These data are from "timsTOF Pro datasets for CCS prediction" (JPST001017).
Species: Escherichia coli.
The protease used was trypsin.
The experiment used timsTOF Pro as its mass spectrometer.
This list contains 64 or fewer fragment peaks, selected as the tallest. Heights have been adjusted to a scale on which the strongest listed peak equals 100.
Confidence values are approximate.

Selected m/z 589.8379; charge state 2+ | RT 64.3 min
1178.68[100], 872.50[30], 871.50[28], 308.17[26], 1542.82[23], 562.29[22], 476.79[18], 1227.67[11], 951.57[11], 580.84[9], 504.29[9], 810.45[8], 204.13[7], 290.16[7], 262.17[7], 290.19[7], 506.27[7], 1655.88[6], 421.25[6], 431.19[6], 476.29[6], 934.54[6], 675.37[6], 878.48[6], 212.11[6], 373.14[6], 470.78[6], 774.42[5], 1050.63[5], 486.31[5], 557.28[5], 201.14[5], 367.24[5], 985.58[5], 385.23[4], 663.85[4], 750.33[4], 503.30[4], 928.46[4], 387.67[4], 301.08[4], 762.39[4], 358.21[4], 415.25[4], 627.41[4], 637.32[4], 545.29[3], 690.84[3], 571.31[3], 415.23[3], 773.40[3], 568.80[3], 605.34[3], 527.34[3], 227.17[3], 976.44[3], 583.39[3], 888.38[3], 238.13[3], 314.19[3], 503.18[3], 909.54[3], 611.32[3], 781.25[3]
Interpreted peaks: 204.13 is y2; 358.21 is y4; 562.29 is y6; 675.37 is y7; 871.50 is y9; 308.17 is b3; 504.29 is b5; 878.48 is b9; 290.16 is b3-H2O; 580.84 is parent-H2O^2+; 872.50 is y9 isotope
First choice: HGIPVIGFGPGK, probability 0.99
Modifications: none
Monoisotopic mass: 1177.6608 Da
Share of listed intensity explained: 29%
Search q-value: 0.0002
Species: Escherichia coli
Measured neutral mass: 1177.661 Da